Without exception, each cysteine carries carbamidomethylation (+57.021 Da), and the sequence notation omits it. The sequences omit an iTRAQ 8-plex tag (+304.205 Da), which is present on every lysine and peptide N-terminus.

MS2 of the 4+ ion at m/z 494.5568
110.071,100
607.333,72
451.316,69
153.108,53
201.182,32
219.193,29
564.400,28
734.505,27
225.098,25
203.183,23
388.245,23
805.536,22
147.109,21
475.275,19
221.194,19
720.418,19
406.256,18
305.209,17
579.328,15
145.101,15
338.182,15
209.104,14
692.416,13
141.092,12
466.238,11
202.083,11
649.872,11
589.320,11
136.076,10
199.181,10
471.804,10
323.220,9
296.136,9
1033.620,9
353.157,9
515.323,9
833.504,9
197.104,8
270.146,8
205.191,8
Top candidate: TSNLLLSHAGILK
Confidence: 99%
Other contenders: none
Modifications: only the fixed ones | Formula: C75[13C]14H155N23[15N]2O24 | Calculated mass: 1974.2087 Da | Explained intensity: 61% | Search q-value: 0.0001 | Protein: cyclin-dependent kinase (LOC102188159, A0A8C2RF45) | Order taken from the database: S2-N3
Peak assignments: 110.071 (H immonium), 607.333 (b3), 451.316 (y1), 564.400 (y2), 734.505 (y4), 225.098 (int. SH), 805.536 (y5), 475.275 (b2-H2O), 720.418 (b4), 406.256 (b1), 338.182 (int. LSH), 209.104 (int. HA), 202.083 (int. SN), 649.872 (b10++), 589.320 (b3-H2O), 471.804 (y6++), 296.136 (int. SHA), 1033.620 (b7), 353.157 (int. SHAG), 515.323 (y7++), 833.504 (b5), 197.104 (int. SH-CO)

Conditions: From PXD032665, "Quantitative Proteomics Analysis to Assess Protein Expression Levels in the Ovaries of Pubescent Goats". Organism: Capra hircus. Sample details: strain: Anhui white goat; material: ovary; itraq mix: prepubertal and pubertal ovaries. The protease used was trypsin. Instrument | Q Exactive HF.